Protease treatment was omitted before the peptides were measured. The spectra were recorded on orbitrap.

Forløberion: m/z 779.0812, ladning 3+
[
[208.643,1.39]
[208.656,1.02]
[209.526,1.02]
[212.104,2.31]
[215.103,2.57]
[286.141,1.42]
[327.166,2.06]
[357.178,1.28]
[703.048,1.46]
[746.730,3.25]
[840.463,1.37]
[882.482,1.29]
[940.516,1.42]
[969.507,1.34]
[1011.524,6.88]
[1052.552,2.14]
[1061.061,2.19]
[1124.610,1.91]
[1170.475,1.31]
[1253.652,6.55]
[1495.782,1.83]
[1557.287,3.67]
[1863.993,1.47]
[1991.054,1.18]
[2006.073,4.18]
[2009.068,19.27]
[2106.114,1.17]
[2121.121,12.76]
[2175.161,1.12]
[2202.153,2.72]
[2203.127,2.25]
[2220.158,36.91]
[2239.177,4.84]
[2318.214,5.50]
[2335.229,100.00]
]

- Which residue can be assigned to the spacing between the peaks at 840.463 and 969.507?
  That is a gap of 129.044, so it matches glutamate (E) (residue mass 129.043).

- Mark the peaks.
  y3 +PNP at 327.166; y7 at 840.463; y8 +E at 969.507; y19 at 2121.121; y19++ at 1061.061; b2 +VD at 215.103; b3 +A at 286.141; b4 +A at 357.178; b9 at 882.482; b10 +E at 1011.524; b11 +L at 1124.610; b12 +E at 1253.652; b14 +LE at 1495.782; b17++ +KKQ at 940.516; b18 +E at 2009.068; b19 +P at 2106.114; b20 +N at 2220.158; y2-H2O at 212.104; y19-NH3++ at 1052.552; b18-H2O at 1991.054; b20-H2O at 2202.153; b20-NH3 at 2203.127; prec at 2335.229

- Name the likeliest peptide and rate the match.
  VDAAVQRAAELELEKKQEPNP, 0.99